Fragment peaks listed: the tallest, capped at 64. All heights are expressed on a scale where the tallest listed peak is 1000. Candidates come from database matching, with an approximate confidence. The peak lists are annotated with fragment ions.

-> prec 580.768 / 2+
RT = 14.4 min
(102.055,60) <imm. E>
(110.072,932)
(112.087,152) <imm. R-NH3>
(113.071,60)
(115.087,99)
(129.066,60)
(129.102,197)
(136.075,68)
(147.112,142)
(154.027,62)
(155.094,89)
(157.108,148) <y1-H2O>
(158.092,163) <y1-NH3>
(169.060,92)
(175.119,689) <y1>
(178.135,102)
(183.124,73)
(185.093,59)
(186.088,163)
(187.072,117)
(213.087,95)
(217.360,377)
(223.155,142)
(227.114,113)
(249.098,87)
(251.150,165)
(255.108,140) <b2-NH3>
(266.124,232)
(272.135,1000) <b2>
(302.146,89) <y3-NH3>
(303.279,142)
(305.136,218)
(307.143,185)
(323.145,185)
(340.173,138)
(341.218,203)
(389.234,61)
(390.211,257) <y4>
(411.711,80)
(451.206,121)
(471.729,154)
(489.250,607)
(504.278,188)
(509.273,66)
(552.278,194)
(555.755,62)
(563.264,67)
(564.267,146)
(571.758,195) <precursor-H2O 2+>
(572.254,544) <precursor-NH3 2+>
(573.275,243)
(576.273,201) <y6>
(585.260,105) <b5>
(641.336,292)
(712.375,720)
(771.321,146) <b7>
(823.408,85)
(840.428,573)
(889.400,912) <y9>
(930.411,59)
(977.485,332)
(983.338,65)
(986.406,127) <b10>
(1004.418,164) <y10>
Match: RDPSEGEASGR - 0.99
Modifications: none; Formula: C44H73N17O20; Calculated mass: 1159.5218 Da; Explained intensity: 37%; Bonds covered: 5 of 10; From protein: Serine/threonine-protein kinase MARK1 (MARK1, Q9P0L2); Residues: 663-673; Stretches of unproven order: P3-E5, G6-E7, A8-G10

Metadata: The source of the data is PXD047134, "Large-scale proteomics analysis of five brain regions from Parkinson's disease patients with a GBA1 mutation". Sample: Homo sapiens. Conditions of this sample: material: brain tissue; clinical group: idiopathic Parkinson's disease. The digesting enzyme was trypsin. The instrument in this experiment was Q Exactive HF; ions were fragmented by HCD.